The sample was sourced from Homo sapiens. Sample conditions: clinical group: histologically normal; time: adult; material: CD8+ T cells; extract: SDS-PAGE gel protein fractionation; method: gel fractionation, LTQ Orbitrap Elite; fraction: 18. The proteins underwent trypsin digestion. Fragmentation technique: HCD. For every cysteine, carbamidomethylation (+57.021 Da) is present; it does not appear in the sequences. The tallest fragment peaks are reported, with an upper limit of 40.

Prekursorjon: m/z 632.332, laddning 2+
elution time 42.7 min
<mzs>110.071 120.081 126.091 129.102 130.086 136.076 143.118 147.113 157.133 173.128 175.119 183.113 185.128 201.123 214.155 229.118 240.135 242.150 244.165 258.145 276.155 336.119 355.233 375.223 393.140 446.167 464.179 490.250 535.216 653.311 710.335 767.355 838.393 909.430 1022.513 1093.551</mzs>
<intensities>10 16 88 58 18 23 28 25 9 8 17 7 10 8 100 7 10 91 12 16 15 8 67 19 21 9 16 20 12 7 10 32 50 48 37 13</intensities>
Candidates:
* (+42.01)-KALAAGGYDVEK	98%
Modified residues: acetylation on the N-terminus; Formula: C56H90N14O19; Calculated monoisotopic mass: 1262.6507 Da; Cleavages seen: 11 of 11; From protein: Histone H1.5 (H1-5, P16401); Position in protein: 67-78; Protein's organism: Homo sapiens; Order taken from the database: none
Fragment annotation:
129.102  y(1)-H2O
130.086  y(1)-NH3
136.076  imm Y
143.118  a(1)
147.113  y(1)
157.133  AL-CO internal
185.128  AL internal
201.123  VE-CO internal
214.155  a(2)
229.118  VE internal
242.150  b(2)
258.145  y(2)-H2O
276.155  y(2)
336.119  GYD internal
355.233  b(3)
375.223  y(3)
393.140  GGYD internal
490.250  y(4)
653.311  y(5)
710.335  y(6)
767.355  y(7)
838.393  y(8)
909.430  y(9)
1022.513  y(10)
1093.551  y(11)